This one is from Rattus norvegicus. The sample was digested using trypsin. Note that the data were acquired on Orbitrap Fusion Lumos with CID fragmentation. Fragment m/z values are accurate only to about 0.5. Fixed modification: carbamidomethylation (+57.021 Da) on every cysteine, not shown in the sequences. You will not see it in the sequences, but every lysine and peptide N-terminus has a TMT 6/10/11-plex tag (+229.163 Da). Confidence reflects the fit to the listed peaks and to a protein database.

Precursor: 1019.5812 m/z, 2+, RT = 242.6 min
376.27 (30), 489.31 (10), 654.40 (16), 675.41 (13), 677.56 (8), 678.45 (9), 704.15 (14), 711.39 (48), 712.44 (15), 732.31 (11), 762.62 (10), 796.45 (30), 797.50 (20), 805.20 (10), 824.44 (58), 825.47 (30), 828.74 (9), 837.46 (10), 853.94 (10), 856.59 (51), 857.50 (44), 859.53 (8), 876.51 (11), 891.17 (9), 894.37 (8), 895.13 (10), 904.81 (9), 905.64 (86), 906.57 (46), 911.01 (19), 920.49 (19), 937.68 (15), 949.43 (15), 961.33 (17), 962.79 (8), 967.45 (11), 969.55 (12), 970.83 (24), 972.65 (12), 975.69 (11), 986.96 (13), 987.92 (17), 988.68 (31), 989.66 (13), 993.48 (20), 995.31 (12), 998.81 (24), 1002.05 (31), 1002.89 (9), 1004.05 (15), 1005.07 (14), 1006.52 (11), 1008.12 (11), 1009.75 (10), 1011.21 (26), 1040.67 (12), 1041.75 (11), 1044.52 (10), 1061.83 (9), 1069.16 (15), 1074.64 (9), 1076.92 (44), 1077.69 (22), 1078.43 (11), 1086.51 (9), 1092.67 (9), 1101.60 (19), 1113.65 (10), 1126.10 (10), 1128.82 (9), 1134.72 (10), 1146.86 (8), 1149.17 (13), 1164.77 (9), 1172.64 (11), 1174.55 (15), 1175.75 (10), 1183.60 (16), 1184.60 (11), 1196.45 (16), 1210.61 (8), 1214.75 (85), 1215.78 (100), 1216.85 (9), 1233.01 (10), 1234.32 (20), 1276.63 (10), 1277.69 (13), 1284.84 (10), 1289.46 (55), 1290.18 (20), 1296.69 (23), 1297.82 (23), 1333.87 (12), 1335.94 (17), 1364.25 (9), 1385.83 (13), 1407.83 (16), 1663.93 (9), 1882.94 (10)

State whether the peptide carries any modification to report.
Nope.

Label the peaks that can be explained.
  489.31 y2
  675.41 y3
  762.62 y4
  988.68 y6
  1214.75 y8
  654.40 b4
  711.39 b5
  824.44 b6
  1276.63 b10
  796.45 a6
  376.27 y1 or a2
  712.44 b5 iso1
  825.47 b6 iso1
  989.66 y6 iso1

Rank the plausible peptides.
1. SSSYGIPELLSWLK - 0.99

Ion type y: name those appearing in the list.
y2, y3, y4, y6 and y8.

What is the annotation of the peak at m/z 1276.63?
Identity of m/z 1276.63: b10 - the first 10 residues (SSSYGIPELL), charge 1+.

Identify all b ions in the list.
b4, b5, b6 and b10.